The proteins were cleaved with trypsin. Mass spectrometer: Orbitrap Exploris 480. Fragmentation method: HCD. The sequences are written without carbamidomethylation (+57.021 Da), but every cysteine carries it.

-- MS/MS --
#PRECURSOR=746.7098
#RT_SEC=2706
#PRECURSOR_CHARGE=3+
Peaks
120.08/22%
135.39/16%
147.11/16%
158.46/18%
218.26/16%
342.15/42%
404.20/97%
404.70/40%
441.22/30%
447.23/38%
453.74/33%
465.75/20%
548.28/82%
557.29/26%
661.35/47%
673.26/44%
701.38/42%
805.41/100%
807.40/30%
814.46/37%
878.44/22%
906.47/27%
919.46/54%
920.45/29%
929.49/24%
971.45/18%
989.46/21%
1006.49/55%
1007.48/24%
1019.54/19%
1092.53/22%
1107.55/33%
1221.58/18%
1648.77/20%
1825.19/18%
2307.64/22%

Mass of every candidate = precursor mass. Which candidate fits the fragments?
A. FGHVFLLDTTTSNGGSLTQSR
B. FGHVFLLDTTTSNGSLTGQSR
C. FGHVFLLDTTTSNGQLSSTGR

Answer: B

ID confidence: firm, 99%
Ions assigned: 120.08 -> immonium F | 342.15 -> b3 | 441.22 -> b4 | 447.23 -> y4 | 548.28 -> y5 | 557.29 -> b10-18^2+ | 661.35 -> y6 | 701.38 -> b6 | 805.41 -> y8 | 814.46 -> b7 | 919.46 -> y9 | 929.49 -> b8 | 989.46 -> y10-17 | 1006.49 -> y10 | 1107.55 -> y11